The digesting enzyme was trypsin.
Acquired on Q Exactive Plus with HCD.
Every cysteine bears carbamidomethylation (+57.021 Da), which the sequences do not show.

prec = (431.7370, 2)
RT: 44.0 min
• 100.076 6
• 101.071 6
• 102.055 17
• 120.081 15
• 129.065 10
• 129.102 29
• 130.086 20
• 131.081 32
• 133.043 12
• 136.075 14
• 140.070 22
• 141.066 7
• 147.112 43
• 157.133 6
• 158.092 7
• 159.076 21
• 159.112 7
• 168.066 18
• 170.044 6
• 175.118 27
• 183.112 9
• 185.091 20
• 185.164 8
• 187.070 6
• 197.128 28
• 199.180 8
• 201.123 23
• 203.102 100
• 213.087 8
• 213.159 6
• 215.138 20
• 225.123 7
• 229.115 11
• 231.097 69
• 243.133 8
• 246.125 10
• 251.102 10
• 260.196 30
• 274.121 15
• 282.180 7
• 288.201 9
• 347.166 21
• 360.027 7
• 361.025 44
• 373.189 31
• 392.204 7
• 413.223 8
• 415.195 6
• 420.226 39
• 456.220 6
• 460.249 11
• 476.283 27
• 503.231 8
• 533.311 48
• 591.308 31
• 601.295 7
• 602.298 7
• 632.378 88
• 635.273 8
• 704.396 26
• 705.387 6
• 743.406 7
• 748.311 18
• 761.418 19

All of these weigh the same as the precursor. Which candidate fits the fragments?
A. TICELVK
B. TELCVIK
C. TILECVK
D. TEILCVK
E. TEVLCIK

The answer is E. For the b and y ions, the match counts are 3 for A, 5 for B, 3 for C, 4 for D and 7 for E.

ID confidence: 0.99
Peak assignments: 102.055 (E immonium), 129.102 (y1-18), 130.086 (y1-17), 133.043 (C(cam) immonium), 147.112 (y1), 203.102 (a2), 213.087 (b2-18), 231.097 (b2), 260.196 (y2), 373.189 (int VLC), 420.226 (y3), 533.311 (y4), 632.378 (y5), 743.406 (y6-18), 761.418 (y6)